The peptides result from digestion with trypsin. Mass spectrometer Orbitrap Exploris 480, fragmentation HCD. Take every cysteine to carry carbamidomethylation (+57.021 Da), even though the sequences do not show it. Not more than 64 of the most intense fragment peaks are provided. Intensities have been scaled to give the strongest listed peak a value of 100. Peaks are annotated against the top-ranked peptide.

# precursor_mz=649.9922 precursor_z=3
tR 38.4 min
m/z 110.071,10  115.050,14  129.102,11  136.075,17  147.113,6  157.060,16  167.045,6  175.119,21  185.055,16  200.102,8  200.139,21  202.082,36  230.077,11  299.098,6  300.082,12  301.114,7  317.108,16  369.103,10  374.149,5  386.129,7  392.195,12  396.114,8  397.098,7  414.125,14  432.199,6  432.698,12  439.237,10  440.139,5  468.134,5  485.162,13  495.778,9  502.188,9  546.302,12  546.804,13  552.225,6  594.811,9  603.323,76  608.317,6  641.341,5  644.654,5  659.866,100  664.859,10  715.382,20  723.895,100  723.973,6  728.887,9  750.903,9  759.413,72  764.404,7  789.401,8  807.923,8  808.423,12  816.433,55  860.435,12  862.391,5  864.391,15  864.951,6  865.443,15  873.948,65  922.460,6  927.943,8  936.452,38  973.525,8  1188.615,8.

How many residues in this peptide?
It has 18 residues.

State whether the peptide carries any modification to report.
None to report.

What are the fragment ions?
175.119 = y1 | 439.237 = y8^2 | 495.778 = y9^2 | 546.302 = y10^2 | 603.323 = y11^2 | 659.866 = y12^2 | 723.895 = y13^2 | 759.413 = y14^2 | 816.433 = y15^2 | 873.948 = y16^2 | 202.082 = b2 | 317.108 = b3 | 502.188 = b5 | 789.401 = y7-NH3 | 860.435 = y8-NH3 | 973.525 = y9-NH3 | 1188.615 = y11-NH3 | 594.811 = y11-NH3^2 | 715.382 = y13-NH3^2 | 750.903 = y14-NH3^2 | 807.923 = y15-NH3^2 | 922.460 = y17-NH3^2 | 185.055 = b2-NH3 | 299.098 = b3-H2O | 300.082 = b3-NH3 | 414.125 = b4-NH3 | 485.162 = b5-NH3 | 200.102 = AQ internal | 230.077 = ND internal | 301.114 = DNA internal | 546.804 = y10^2 isotope | 808.423 = y15-NH3^2 isotope

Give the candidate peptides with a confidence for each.
SNDNAQINTLAGRTSVMR, very strong, 99%